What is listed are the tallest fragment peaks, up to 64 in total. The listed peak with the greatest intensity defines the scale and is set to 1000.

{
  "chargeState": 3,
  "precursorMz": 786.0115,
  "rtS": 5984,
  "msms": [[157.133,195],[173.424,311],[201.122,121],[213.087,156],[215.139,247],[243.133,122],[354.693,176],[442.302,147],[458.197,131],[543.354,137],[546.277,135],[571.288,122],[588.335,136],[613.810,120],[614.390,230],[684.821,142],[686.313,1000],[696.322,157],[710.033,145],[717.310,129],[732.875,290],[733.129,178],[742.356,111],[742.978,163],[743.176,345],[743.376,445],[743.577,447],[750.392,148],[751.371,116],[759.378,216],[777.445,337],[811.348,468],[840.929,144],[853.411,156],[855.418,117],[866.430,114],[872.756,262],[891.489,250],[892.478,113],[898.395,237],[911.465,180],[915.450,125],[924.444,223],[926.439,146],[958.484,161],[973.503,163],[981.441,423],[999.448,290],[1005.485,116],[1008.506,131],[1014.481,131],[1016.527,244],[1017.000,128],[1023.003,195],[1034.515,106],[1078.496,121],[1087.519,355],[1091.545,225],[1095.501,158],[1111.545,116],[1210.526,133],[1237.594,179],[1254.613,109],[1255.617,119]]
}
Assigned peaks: y6+ 696.322, y7+ +D 811.348, y8+ +I 924.444, y9+ +G 981.441, y10+ +N 1095.501, y11+ +D 1210.526, b4+ 458.197, b5+ +I 571.288, b6+ +D 686.313, b8+ +PD 898.395, b9+ +T 999.448, y2-NH3+ 201.122
Candidate peptides:
1. RADDIDPDTFDNGIDDDTFAK	0.99
Elemental formula: C99H146N26O41 | Bond coverage: 11 of 20 | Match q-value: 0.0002 | Protein match: Iron-only hydrogenase maturation rSAM protein HydG (hydG, C0D3S4) | Residues: 281-301

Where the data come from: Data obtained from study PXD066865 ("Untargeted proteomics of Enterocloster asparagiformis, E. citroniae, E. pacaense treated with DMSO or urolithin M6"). Sample conditions: material: cell lysate; treatment: vehicle (DMSO); time: 4 h. Digested with trypsin. The spectra were recorded on Orbitrap Fusion.